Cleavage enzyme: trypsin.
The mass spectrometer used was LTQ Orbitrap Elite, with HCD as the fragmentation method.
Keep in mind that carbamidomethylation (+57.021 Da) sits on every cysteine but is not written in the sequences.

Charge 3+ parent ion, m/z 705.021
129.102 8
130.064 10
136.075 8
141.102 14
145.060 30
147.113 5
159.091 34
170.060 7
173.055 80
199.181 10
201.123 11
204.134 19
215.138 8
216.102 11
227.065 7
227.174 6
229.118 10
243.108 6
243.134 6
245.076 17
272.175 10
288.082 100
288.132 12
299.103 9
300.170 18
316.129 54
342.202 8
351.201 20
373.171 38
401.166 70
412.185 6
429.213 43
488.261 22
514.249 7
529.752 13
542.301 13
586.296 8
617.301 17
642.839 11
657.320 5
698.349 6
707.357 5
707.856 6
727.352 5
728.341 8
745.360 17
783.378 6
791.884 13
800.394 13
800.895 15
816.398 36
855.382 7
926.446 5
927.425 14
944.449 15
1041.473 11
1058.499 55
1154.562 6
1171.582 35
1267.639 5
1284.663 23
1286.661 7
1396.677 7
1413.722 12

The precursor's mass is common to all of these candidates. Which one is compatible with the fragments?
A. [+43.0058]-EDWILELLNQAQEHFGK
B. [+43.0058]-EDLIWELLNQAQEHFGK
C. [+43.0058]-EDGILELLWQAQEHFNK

[+43.0058]-EDLIWELLNQAQEHFGK, choice B. Matching the b and y ions to the spectrum gives 18 for A, 21 for B and 5 for C.

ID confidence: 90%
Peak assignments: 129.102: y1-H2O | 145.060: a1 | 147.113: y1 | 159.091: immonium W | 173.055: b1 | 199.181: internal-LI-CO | 201.123: internal-DL-CO | 204.134: y2 | 215.138: internal-EL-CO | 227.174: internal-LI | 229.118: internal-DL | 243.108: internal-NQ | 243.134: internal-EL | 272.175: internal-IW-CO | 288.082: b2 | 288.132: internal-WE-CO | 300.170: internal-IW | 316.129: internal-WE | 342.202: internal-DLI | 351.201: y3 | 373.171: a3 | 401.166: b3 | 429.213: internal-IWE | 488.261: y4 | 514.249: b4 | 529.752: y9++ | 586.296: y10++ | 617.301: y5 | 642.839: y11++ | 698.349: y12-H2O++ | 707.357: y12++ | 707.856: y12++ M+1 | 727.352: y6-H2O | 728.341: y6-NH3 | 745.360: y6 | 791.884: y13-NH3++ | 800.394: y13++ | 800.895: y13++ M+1 | 816.398: y7 | 926.446: y8-H2O | 927.425: y8-NH3 | 944.449: y8 | 1041.473: y9-NH3 | 1058.499: y9 | 1154.562: y10-NH3 | 1171.582: y10 | 1267.639: y11-NH3 | 1284.663: y11 | 1396.677: y12-NH3 | 1413.722: y12